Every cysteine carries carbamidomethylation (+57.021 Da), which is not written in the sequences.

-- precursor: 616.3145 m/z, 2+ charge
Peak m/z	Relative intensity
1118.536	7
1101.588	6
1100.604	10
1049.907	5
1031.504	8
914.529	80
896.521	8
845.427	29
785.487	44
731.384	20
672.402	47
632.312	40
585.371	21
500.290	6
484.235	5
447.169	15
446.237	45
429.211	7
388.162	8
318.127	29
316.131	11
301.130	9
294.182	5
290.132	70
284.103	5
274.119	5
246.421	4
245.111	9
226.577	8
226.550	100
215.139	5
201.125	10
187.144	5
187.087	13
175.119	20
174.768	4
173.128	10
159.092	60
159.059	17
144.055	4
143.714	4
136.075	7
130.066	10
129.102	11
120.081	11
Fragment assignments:
- 175.119: y1 +R
- 446.237: y4 +PSS
- 632.312: y5 +W
- 731.384: y6 +V
- 845.427: y7 +N
- 1031.504: y8 +W
- 1118.536: y9 +S
- 201.125: b2 +LS
- 429.211: y4-NH3
- 173.128: a2
- 388.162: internal SWN
- 159.092: Imm-W
Likeliest peptide: LSWNVWPSSR 0.99
Elemental formula: C57H82N16O15; Calculated monoisotopic mass: 1230.6146 Da; Matched intensity: 31%; Bonds covered: 7 of 9; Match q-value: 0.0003; Observed mass: 1230.614 Da; Order not fixed by the main ion series: P7-S9
Likely also present: MWEISPTLVR, charge 2, m/z 616.33; its peaks: b2 318.127, b3 447.169, y5 585.371, y6 672.402, y7 785.487, y8 914.529, y9 1100.604

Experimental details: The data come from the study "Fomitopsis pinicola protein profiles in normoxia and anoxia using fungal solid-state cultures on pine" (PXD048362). Source organism: Fomitopsis pinicola. Digestion of the proteins employed trypsin. The instrument used was Orbitrap Exploris 480.